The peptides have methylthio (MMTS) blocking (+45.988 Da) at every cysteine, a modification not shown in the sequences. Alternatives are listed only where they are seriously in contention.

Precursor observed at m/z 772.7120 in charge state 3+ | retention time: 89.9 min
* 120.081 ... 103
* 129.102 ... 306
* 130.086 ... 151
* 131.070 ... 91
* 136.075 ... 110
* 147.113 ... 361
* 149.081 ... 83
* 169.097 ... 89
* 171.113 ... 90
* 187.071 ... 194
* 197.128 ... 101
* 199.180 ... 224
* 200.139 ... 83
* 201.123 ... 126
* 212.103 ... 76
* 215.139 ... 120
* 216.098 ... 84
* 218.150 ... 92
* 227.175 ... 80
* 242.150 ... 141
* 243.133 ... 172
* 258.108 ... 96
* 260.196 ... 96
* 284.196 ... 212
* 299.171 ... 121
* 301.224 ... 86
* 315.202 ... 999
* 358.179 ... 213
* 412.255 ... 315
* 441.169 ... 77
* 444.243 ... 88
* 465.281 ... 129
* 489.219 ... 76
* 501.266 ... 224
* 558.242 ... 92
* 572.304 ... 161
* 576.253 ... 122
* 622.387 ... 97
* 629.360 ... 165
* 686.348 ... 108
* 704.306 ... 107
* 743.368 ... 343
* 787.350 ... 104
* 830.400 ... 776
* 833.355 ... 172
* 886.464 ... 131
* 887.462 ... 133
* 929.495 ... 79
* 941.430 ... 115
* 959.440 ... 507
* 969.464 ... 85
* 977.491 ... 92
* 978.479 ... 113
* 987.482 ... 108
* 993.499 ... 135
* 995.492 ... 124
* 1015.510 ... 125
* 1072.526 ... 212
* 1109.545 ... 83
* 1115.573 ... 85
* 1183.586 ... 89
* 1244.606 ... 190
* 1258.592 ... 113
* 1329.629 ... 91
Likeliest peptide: LGIQPIMM[+15.9949]SAGELESGNAGEPAK [0.50]; or LGIQPIM[+15.9949]MSAGELESGNAGEPAK [0.45]
Localization is not certain.
Marked peaks, taking the likeliest candidate: [(129.102, "y(1)-H2O"), (130.086, "y(1)-NH3"), (147.113, "y(1)"), (169.097, "internal-PA"), (171.113, "b(2)"), (187.071, "internal-GE"), (200.139, "y(2)-H2O"), (201.123, "y(2)-NH3"), (215.139, "internal-EL-CO"), (216.098, "internal-SAG"), (218.150, "y(2)"), (242.150, "internal-IQ"), (243.133, "internal-EL"), (258.108, "internal-AGE"), (284.196, "b(3)"), (299.171, "internal-GIQ"), (315.202, "y(3)"), (412.255, "b(4)"), (444.243, "y(4)"), (489.219, "internal-PIMM[+15.9949]"), (501.266, "y(5)"), (572.304, "y(6)"), (576.253, "internal-PIMM[+15.9949]S"), (622.387, "b(6)"), (686.348, "y(7)"), (743.368, "y(8)"), (830.400, "y(9)"), (941.430, "y(10)-H2O"), (959.440, "y(10)"), (1072.526, "y(11)"), (1244.606, "b(12)"), (1258.592, "y(13)"), (1329.629, "y(14)")]

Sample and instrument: The sample material stems from Marchantia polymorpha. Proteolytic enzyme: trypsin. Instrument: Orbitrap Exploris 480; fragmentation: HCD.